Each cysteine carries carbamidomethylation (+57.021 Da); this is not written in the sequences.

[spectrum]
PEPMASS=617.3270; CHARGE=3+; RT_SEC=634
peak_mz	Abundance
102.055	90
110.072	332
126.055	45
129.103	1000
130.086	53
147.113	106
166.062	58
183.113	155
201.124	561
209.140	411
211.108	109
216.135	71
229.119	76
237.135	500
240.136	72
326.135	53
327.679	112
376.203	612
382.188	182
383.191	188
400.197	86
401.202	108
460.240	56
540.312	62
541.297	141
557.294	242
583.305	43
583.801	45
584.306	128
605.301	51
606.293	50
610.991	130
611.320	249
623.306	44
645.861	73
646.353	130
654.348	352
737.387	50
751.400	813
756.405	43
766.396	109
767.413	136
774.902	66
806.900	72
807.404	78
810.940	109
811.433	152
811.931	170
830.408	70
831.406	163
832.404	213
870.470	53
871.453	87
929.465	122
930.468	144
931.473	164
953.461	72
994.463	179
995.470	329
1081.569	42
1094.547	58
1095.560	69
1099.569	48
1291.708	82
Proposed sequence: EVDSKPVSQ[+0.9840]KPPPPSEK
Confidence: 85%
Also possible: another sequence or form [15%]
PTMs: deamidation on Q9
Chemical formula: C81H132N20O29
Share of listed intensity explained: 52%
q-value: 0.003
From protein: BAG family molecular chaperone regulator 3 (BAG3, O95817)
Species: Homo sapiens
Precursor neutral mass: 1848.959 Da
Order taken from the database: E1-V2, D3-K5, P6-V7, S8-K10, P14-E16
Explained peaks: 102.055: a1, 129.103: y1-H2O, 130.086: y1-NH3, 147.113: y1, 201.124: a2, 211.108: b2-H2O, 229.119: b2, 326.135: b3-H2O, 327.679: y6^2, 376.203: y7^2, 460.240: y4, 541.297: internal PVSQ[+0.9840]K, 557.294: y5, 611.320: p-H2O^3, 646.353: y12^2, 654.348: y6, 737.387: b7-H2O, 751.400: y7, 811.433: y15^2, 811.931: y15^2 iso1, 953.461: b9-H2O, 1081.569: b10-H2O, 1095.560: y10, 1099.569: b10, 1291.708: y12

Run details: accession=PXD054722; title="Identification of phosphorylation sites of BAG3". The analysed material came from Homo sapiens. Anti-FLAG immunoprecipitation of BAG3-FLAG, SDS-PAGE, band excision, in-gel trypsin digestion; EASY-nLC 1000 nanoLC, homemade C18 column, Q Exactive Plus DDA (top 20), phospho-S/T/Y search in Proteome Discoverer 2.4. Digestion protease: trypsin. Fragmentation | HCD.